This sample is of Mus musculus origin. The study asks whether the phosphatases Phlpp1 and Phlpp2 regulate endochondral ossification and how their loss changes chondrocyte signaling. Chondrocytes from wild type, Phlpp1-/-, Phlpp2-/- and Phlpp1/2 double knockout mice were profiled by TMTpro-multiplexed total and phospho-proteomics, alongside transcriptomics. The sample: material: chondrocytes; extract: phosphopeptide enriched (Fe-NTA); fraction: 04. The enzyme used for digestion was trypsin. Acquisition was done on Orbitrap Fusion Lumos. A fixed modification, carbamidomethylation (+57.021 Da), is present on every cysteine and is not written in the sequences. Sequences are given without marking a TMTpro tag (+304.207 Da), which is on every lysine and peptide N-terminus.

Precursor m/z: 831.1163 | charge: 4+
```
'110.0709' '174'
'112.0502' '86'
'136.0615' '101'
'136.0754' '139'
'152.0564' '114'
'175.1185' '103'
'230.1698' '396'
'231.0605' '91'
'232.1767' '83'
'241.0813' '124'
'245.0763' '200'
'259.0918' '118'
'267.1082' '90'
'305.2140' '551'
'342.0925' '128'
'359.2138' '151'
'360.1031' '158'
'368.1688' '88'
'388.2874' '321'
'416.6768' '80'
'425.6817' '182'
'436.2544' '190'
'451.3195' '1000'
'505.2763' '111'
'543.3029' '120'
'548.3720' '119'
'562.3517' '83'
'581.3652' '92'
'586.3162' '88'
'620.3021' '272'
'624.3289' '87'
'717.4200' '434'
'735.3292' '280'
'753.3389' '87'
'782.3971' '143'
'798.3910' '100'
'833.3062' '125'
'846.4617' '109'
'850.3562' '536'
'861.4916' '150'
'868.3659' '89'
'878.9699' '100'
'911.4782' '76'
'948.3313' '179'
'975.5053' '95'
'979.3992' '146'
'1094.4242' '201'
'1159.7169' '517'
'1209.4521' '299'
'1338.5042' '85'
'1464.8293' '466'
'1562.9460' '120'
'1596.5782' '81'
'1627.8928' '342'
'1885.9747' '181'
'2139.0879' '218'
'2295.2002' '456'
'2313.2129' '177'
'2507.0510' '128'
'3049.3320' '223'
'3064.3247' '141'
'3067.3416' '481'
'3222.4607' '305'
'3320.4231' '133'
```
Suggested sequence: MS(+79.97)DDDEDDEEEYGKEEHEK
Confidence: 99%
Other possibilities: none close
Modifications: phosphorylation on S2
Molecular formula: C116[13C]21H209N26[15N]6O58PS
Theoretical neutral mass: 3320.4373 Da
Bonds covered: 11 of 18
From protein: Transcription elongation factor SPT6 (Supt6h, Q62383)
Residues the ladder does not order: S2-D4, E6-E9, G13-K14, H17-E18
Ions assigned: 110.0709 H immonium; 136.0754 Y immonium; 231.0605 DD internal; 241.0813 EE-H2O internal; 245.0763 DE internal; 259.0918 EE internal; 267.1082 EH internal; 305.2140 whole tag; 342.0925 DDE-H2O internal; 359.2138 y3++; 360.1031 DDE internal; 436.2544 b1; 451.3195 y1; 505.2763 b2-H3PO4; 543.3029 y8+++; 562.3517 y2-H2O; 586.3162 y9+++; 620.3021 b3-H3PO4; 717.4200 y3; 735.3292 b4-H3PO4; 833.3062 b4; 846.4617 y4; 850.3562 b5-H3PO4; 878.9699 y9++; 948.3313 b5; 975.5053 y5; 979.3992 b6-H3PO4; 1094.4242 b7-H3PO4; 1209.4521 b8-H3PO4; 1338.5042 b9-H3PO4; 1464.8293 y7; 1596.5782 b11-H3PO4; 1627.8928 y8; 1885.9747 y10; 2507.0510 b16-H3PO4